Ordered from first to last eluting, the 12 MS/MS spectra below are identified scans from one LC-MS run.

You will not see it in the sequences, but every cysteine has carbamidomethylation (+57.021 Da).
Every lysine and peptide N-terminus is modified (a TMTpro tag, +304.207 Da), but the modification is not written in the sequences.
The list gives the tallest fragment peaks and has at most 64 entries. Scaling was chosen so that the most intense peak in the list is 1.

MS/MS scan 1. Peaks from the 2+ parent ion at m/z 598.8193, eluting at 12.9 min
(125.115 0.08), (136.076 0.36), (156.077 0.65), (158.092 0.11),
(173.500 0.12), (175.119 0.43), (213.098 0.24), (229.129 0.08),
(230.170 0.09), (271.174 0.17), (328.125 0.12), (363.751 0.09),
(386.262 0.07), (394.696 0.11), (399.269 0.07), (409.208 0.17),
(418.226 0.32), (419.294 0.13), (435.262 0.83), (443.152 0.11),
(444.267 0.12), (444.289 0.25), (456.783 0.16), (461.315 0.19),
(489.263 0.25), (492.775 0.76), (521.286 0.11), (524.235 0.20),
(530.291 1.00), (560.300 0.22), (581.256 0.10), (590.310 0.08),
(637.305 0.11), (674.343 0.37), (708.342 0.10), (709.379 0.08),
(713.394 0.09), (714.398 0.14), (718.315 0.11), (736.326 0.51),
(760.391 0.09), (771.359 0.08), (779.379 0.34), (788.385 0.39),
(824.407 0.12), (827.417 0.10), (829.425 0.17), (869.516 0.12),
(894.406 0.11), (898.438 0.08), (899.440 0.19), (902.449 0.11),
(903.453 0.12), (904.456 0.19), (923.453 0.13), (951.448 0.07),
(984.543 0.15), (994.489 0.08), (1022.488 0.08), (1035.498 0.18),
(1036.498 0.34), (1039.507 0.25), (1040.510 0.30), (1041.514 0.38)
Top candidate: RPPVDDGH (almost certain, 99%)
Modifications: only the fixed ones | Bond coverage: 5 of 7 | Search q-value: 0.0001 | From protein: Small integral membrane protein 13 (Smim13, D3ZR35) | Species: Rattus norvegicus | Residues the ladder does not order: P2-V4
Ion assignments: y1 = 156.077; y2 = 213.098; y3 = 328.125; int PPVD = 409.208; b5^2+ = 435.262; y4 = 443.152; b1 = 461.315; b6^2+ = 492.775; b7^2+ = 521.286; int PPVDD = 524.235; int PPVDDG = 581.256; precursor-NH3^2+ = 590.310; y7-H2O = 718.315; y7 = 736.326; b5 = 869.516; b6 = 984.543

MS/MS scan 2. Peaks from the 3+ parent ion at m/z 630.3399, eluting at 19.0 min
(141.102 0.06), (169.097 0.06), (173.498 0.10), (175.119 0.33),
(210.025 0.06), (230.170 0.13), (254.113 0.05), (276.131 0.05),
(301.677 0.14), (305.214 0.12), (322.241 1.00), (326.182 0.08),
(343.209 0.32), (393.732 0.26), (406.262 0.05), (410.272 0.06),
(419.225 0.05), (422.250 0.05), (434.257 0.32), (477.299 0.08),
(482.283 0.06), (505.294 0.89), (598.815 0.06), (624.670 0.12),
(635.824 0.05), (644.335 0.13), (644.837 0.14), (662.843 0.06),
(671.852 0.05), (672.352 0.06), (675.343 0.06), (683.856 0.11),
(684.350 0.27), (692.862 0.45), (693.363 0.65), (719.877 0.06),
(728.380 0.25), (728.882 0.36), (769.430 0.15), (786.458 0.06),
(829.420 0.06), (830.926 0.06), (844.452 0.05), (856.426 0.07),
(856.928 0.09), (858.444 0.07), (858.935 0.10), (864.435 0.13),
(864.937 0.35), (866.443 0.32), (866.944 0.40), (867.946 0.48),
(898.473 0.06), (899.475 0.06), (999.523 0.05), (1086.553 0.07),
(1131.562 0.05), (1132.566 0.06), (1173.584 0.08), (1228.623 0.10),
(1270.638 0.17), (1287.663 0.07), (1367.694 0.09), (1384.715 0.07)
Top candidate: EAPPSSTESSIRPAR (highly likely, 90%)
Modifications: only the fixed ones | Bond coverage: 6 of 14 | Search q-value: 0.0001 | From protein: Oxidation resistance protein 1 (Oxr1, Q4V8B0) | Species: Rattus norvegicus | Residues the ladder does not order: P4-E8, S9-R12, P13-A14
Ion assignments: int AP-CO = 141.102; int AP = 169.097; y1 = 175.119; tag ion = 305.214; y3-NH3 = 326.182; y3 = 343.209; y7^2+ = 393.732; a1 = 406.262; b1 = 434.257; a2 = 477.299; y4-NH3 = 482.283; b2 = 505.294; precursor-NH3^3+ = 624.670; y12-NH3^2+ = 635.824; y12^2+ = 644.335; y12^2+ isotope = 644.837; y13-H2O^2+ = 683.856; y13-NH3^2+ = 684.350; y13^2+ = 692.862; y13^2+ isotope = 693.363; y14^2+ = 728.380; y14^2+ isotope = 728.882; y7-NH3 = 769.430; y7 = 786.458; y8-NH3 = 898.473; y8-NH3 isotope = 899.475; y9-NH3 = 999.523; y10-NH3 = 1086.553; y11-NH3 = 1173.584; y12-NH3 = 1270.638; y12 = 1287.663; y13-NH3 = 1367.694; y13 = 1384.715

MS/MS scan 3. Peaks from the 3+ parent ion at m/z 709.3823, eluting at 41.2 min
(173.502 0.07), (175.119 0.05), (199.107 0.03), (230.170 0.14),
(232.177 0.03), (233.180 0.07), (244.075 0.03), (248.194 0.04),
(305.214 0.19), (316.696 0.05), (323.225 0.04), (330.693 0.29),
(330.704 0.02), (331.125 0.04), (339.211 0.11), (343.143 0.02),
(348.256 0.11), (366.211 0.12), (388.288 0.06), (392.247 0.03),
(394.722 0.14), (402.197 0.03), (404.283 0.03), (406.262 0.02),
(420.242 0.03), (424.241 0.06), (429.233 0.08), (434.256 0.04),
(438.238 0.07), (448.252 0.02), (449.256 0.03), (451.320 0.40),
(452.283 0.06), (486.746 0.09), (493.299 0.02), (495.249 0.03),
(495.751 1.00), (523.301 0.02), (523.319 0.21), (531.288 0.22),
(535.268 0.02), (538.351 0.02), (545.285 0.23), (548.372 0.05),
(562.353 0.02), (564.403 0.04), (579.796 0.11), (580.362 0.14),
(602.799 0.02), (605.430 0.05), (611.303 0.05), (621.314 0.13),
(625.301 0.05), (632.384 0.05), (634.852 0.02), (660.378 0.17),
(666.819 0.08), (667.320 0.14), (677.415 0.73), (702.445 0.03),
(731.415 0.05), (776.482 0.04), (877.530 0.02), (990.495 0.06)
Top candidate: FAHAGSDVCTVPEK (highly likely, 90%)
Modifications: only the fixed ones | Bond coverage: 13 of 13 | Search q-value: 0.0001 | From protein: Lys-63-specific deubiquitinase BRCC36 (Brcc3, B2RYM5) | Species: Rattus norvegicus | Residues the ladder does not order: none
Ion assignments: tag ion = 305.214; b3^2+ = 330.693; int AGSD = 331.125; y3^2+ = 339.211; b4^2+ = 366.211; b5^2+ = 394.722; b6-H2O^2+ = 429.233; b6^2+ = 438.238; y1 = 451.320; b1 = 452.283; b7-H2O^2+ = 486.746; b7^2+ = 495.751; b2 = 523.319; b8^2+ = 545.285; y2-H2O = 562.353; y2 = 580.362; b9^2+ = 625.301; a3 = 632.384; b3 = 660.378; b10-H2O^2+ = 666.819; y3 = 677.415; b4 = 731.415; y4 = 776.482; y5 = 877.530; b7 = 990.495

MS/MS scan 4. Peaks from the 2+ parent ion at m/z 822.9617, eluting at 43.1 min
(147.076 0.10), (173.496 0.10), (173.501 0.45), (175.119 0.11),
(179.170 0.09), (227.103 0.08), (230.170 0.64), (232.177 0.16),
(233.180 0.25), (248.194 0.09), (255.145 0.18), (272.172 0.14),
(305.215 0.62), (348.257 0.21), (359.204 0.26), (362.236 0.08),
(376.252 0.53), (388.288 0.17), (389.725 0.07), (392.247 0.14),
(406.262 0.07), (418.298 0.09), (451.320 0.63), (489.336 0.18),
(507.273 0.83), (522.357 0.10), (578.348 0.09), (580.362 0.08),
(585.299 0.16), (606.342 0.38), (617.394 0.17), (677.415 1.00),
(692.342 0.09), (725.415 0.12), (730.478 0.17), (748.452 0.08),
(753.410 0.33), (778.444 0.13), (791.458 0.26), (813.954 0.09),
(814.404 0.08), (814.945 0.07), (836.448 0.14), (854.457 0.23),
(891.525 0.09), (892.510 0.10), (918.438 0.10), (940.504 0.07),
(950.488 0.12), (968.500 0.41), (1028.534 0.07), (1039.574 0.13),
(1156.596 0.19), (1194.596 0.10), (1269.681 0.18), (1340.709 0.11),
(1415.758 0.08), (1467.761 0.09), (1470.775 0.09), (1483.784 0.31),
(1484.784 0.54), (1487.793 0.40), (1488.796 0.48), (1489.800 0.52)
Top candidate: SDVFTNPEK (highly likely, 90%)
Modifications: only the fixed ones | Bond coverage: 8 of 8 | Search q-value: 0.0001 | From protein: Exocyst complex component 5 (Exoc5, P97878) | Species: Rattus norvegicus | Residues the ladder does not order: none
Ion assignments: tag ion = 305.215; b1 = 392.247; y1 = 451.320; b2 = 507.273; a3 = 578.348; y2 = 580.362; b3 = 606.342; y3 = 677.415; a4 = 725.415; b4 = 753.410; y4 = 791.458; precursor-H2O^2+ = 813.954; b5-H2O = 836.448; b5 = 854.457; y5 = 892.510; a6 = 940.504; b6-H2O = 950.488; b6 = 968.500; y6 = 1039.574; b8 = 1194.596

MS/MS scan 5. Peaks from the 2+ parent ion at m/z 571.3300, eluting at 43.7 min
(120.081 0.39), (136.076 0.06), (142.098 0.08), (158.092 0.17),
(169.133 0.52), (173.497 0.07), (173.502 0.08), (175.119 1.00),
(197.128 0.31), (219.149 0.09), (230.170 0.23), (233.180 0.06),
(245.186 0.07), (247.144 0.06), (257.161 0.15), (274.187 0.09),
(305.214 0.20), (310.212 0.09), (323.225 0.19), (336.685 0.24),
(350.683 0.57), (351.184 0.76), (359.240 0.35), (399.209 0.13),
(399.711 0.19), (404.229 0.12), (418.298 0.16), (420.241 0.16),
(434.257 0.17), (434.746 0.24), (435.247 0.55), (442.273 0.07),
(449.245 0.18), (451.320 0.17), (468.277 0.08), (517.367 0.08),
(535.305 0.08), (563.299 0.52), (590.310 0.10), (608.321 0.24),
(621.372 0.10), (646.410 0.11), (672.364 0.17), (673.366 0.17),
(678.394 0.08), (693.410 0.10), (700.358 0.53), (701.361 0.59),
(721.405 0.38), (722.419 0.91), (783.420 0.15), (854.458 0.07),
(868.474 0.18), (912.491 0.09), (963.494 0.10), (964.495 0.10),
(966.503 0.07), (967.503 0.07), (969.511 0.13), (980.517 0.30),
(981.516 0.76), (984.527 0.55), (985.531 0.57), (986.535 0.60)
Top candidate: DTSLFVR (almost certain, 98%)
Modifications: only the fixed ones | Bond coverage: 6 of 6 | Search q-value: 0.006 | From protein: Sterile alpha motif domain containing 9 like (Samd9l, A0A8I6AKY8) | Species: Rattus norvegicus | Residues the ladder does not order: none
Ion assignments: Imm-F = 120.081; y1-NH3 = 158.092; y1 = 175.119; y2-NH3 = 257.161; y2 = 274.187; tag ion = 305.214; y3-NH3 = 404.229; b1 = 420.241; b3-H2O = 590.310; b3 = 608.321; y5 = 621.372; a4 = 693.410; b4 = 721.405; y6 = 722.419; b5 = 868.474

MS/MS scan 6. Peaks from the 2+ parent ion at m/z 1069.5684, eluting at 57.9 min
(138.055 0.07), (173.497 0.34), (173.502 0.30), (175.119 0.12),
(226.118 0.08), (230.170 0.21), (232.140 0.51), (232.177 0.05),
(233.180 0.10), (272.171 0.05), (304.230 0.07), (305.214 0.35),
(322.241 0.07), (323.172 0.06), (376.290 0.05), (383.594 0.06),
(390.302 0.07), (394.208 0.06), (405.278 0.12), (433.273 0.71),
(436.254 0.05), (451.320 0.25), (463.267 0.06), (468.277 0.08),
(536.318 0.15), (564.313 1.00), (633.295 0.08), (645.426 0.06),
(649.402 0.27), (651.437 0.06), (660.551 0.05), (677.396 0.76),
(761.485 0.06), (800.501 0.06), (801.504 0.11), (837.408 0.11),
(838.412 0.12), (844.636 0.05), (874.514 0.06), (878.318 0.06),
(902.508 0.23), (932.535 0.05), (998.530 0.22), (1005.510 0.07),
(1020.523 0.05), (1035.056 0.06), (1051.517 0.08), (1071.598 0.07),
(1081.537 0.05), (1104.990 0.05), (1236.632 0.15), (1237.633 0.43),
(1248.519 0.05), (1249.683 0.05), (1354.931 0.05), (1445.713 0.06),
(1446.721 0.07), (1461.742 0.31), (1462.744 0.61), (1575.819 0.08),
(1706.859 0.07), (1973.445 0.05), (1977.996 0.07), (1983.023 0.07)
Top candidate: QMLPQPAPPQLSQADGR (highly likely, 90%)
Modifications: only the fixed ones | Bond coverage: 7 of 16 | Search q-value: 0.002 | Residues the ladder does not order: P4-Q5, P6-L11, S12-D15
Ion assignments: y1 = 175.119; int PQ = 226.118; y2 = 232.140; tag ion = 305.214; int PQP = 323.172; int PQPA = 394.208; a1 = 405.278; b1 = 433.273; int LPQP = 436.254; a2 = 536.318; b2 = 564.313; y6 = 633.295; a3 = 649.402; b3 = 677.396; a5 = 874.514; b5 = 902.508; y10-NH3 = 1051.517; y12 = 1236.632; y14 = 1461.742

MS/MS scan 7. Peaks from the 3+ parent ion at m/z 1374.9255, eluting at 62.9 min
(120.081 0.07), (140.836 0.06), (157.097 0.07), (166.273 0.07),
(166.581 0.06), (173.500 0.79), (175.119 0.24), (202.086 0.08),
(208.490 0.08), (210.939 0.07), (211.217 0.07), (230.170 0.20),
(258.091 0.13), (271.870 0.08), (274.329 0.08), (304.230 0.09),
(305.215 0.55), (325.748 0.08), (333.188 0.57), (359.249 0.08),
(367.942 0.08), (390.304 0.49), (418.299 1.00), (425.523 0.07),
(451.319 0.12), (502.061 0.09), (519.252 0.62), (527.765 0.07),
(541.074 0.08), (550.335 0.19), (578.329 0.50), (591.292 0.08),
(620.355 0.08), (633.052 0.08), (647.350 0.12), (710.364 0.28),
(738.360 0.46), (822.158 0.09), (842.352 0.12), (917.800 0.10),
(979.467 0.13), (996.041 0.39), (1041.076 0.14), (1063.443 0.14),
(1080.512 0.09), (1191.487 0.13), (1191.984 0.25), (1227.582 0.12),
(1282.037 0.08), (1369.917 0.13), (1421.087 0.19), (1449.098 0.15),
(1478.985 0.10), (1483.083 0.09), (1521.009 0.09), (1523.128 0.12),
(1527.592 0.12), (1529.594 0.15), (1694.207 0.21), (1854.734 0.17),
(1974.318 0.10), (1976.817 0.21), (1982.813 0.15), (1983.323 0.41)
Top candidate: LCCPSGTFGPSCLPCPGGTERPCGGYGQCEGEGTR (highly likely, 90%)
Modifications: only the fixed ones | Bond coverage: 12 of 34 | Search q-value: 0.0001 | From protein: Protein disulfide isomerase Creld1 (Creld1, Q4V7F2) | Species: Rattus norvegicus | Residues the ladder does not order: P4-G6, G9-L13, P14-E20, P22-E30, G31-E32, G33-T34
Ion assignments: Imm-F = 120.081; y1 = 175.119; int CP = 258.091; tag ion = 305.215; y3 = 333.188; a1 = 390.304; b1 = 418.299; y5 = 519.252; a2 = 550.335; b2 = 578.329; a3 = 710.364; b3 = 738.360; y15^2+ = 842.352; b6 = 979.467; b7 = 1080.512; y22^2+ = 1191.487; y22^2+ isotope = 1191.984; b8 = 1227.582; y14 = 1527.592

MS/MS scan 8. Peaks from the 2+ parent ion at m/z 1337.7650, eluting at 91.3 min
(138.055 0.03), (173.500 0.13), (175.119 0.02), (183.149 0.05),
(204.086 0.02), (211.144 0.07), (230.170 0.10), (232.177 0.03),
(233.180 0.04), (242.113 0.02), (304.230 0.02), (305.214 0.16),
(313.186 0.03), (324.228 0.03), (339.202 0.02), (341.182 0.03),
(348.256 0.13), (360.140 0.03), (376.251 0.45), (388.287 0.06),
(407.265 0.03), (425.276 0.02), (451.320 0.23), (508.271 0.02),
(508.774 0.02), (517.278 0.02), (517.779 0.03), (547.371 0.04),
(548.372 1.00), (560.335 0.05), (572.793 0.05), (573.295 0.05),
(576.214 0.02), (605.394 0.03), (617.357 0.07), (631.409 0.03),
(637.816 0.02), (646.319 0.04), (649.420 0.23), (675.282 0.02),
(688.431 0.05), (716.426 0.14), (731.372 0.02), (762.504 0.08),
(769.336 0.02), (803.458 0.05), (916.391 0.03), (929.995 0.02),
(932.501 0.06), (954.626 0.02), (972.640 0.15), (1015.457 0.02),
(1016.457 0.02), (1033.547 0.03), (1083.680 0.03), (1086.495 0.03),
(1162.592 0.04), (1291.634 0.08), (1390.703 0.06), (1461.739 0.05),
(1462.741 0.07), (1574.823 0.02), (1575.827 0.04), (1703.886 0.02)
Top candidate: APSGVSETEEVALQPLLTPK (almost certain, 99%)
Modifications: only the fixed ones | Bond coverage: 17 of 19 | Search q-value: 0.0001 | From protein: Palmitoyltransferase ZDHHC5 (Zdhhc5, Q2THW7) | Species: Rattus norvegicus | Residues the ladder does not order: P2-S3, P15-L16
Ion assignments: int PL-CO = 183.149; int PL = 211.144; int PSG = 242.113; tag ion = 305.214; int ALQ = 313.186; int PLL = 324.228; int LQP = 339.202; int PSGV = 341.182; a1 = 348.256; int ETE = 360.140; b1 = 376.251; int PLLT = 425.276; y1 = 451.320; y2 = 548.372; b3 = 560.335; b4 = 617.357; y3-H2O = 631.409; y3 = 649.420; a5 = 688.431; b5 = 716.426; y4 = 762.504; b6 = 803.458; b7 = 932.501; y6-H2O = 954.626; y6 = 972.640; b8 = 1033.547; y7-NH3 = 1083.680; b9 = 1162.592; b10 = 1291.634; b11 = 1390.703; b12 = 1461.739; b12 isotope = 1462.741; b13 = 1574.823; b13 isotope = 1575.827

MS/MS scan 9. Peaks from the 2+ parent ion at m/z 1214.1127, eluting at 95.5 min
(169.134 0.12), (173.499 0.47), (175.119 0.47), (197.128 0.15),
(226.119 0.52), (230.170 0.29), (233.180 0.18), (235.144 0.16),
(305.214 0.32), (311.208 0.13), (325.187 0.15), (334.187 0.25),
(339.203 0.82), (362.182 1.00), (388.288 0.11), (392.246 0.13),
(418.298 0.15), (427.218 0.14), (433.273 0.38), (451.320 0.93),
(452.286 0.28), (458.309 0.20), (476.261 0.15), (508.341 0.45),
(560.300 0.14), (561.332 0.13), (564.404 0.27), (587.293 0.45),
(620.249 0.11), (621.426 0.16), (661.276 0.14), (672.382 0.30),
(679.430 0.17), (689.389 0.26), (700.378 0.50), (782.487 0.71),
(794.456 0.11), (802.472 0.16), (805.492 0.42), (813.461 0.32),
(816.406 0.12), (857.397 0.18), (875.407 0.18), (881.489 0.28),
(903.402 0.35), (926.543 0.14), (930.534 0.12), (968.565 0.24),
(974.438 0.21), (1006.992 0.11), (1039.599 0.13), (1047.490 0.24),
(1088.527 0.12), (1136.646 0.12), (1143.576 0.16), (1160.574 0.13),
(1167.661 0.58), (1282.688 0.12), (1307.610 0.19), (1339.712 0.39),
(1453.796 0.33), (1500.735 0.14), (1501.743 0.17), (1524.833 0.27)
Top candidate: QQQIQAMDEMDILQYIR (highly likely, 90%)
Modifications: only the fixed ones | Bond coverage: 7 of 16 | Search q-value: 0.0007 | Residues the ladder does not order: A6-D11, I12-I16
Ion assignments: y1 = 175.119; tag ion = 305.214; b1 = 433.273; b2 = 561.332; b3 = 689.389; b4 = 802.472; y6 = 805.492; b5 = 930.534

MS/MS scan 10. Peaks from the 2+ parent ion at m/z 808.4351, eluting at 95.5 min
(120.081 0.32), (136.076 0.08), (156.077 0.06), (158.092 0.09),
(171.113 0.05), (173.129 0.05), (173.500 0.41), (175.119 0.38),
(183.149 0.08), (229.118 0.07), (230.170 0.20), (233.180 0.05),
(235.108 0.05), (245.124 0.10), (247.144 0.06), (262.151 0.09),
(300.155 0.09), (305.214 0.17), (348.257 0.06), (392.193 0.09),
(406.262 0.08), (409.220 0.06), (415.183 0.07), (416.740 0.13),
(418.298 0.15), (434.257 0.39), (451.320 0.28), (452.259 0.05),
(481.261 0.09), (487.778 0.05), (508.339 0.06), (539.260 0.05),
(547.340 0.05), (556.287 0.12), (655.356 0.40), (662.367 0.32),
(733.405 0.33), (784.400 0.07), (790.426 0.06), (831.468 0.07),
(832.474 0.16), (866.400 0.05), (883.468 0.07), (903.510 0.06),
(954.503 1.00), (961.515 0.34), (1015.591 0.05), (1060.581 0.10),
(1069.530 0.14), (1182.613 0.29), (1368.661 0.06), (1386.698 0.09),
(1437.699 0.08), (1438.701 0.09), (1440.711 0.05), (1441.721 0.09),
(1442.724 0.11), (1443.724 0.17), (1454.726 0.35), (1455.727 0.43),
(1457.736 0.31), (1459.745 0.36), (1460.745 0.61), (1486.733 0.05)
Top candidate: ELDAVEVFFSR (almost certain, 99%)
Modifications: only the fixed ones | Bond coverage: 10 of 10 | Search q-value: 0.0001 | From protein: Alpha/beta hydrolase domain-containing protein 17C (Abhd17c, B5DFK7) | Species: Rattus norvegicus | Residues the ladder does not order: none
Ion assignments: Imm-F = 120.081; y1-NH3 = 158.092; int AV = 171.113; y1 = 175.119; int LD = 229.118; int FS = 235.108; y2-NH3 = 245.124; int VF = 247.144; y2 = 262.151; int LDA = 300.155; tag ion = 305.214; y3-NH3 = 392.193; a1 = 406.262; y3 = 409.220; int DAVE = 415.183; b1 = 434.257; y4-NH3 = 539.260; b2 = 547.340; y4 = 556.287; y5 = 655.356; b3 = 662.367; b4 = 733.405; y6 = 784.400; b5 = 832.474; y7 = 883.468; y8 = 954.503; b6 = 961.515; b7 = 1060.581; y9 = 1069.530; y10 = 1182.613

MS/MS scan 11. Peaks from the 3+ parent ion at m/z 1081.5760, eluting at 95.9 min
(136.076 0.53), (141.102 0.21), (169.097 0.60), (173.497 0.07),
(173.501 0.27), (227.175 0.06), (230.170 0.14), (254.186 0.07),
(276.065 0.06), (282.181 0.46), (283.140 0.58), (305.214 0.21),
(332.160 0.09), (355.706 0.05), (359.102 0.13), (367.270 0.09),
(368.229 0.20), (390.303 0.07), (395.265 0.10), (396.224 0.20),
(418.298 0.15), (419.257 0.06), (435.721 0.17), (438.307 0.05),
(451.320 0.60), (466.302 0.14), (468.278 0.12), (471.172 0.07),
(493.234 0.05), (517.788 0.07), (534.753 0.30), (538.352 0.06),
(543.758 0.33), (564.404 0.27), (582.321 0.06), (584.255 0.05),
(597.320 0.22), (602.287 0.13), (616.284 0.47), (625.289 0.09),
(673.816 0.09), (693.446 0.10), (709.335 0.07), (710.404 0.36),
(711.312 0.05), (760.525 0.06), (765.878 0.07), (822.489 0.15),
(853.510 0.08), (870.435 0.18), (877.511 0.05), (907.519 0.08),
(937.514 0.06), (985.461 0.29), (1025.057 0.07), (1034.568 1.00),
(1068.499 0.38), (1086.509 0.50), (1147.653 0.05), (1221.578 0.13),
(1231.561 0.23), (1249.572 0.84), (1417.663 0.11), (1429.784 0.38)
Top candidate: YELCDTYPALLAVPANIPDEELK (almost certain, 99%)
Modifications: only the fixed ones | Bond coverage: 16 of 22 | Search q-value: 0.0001 | From protein: Phosphatidylinositol-3,5-bisphosphate 3-phosphatase MTMR2 (Mtmr2, A6JN73) | Species: Rattus norvegicus | Residues the ladder does not order: P8-A9, L10-V13, P14-N16
Ion assignments: Imm-Y = 136.076; int PA-CO = 141.102; int PA = 169.097; int LL = 227.175; int CD = 276.065; int PAL = 282.181; int PAN = 283.140; tag ion = 305.214; int YPA = 332.160; int PALL = 395.265; int PANI = 396.224; y1 = 451.320; int PALLA = 466.302; b1 = 468.278; int PDEE = 471.172; y6^2+ = 517.788; y2 = 564.404; int PDEEL = 584.255; b2 = 597.320; y3 = 693.446; b3 = 710.404; y4 = 822.489; b4 = 870.435; y5 = 937.514; b5 = 985.461; y6 = 1034.568; b6-H2O = 1068.499; b6 = 1086.509; y7 = 1147.653; a7 = 1221.578; b7-H2O = 1231.561; b7 = 1249.572; b9 = 1417.663; y10 = 1429.784

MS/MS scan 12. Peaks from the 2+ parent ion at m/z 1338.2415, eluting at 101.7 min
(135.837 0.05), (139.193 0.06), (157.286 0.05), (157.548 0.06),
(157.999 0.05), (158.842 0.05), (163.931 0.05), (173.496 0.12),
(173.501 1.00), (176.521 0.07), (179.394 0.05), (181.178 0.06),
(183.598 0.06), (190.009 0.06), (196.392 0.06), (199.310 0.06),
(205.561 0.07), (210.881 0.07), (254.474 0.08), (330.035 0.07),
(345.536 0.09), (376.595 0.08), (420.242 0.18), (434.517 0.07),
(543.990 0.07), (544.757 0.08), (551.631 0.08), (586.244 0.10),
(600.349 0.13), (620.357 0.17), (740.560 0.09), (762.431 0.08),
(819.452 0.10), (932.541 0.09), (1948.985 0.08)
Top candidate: DLSAAGIGLLAAATQSLSMPASLGR (highly likely, 90%)
Modifications: only the fixed ones | Bond coverage: 6 of 24 | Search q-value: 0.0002 | Residues the ladder does not order: L2-S3, G8-M19, P20-R25
Ion assignments: b1 = 420.242; y6 = 600.349; b3 = 620.357; b5 = 762.431; b6 = 819.452; b7 = 932.541

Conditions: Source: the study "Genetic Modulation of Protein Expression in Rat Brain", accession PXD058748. Species of origin: Rattus norvegicus. Sample conditions: material: whole brain. The proteins were cleaved with trypsin. Instrument: Orbitrap Fusion, HCD.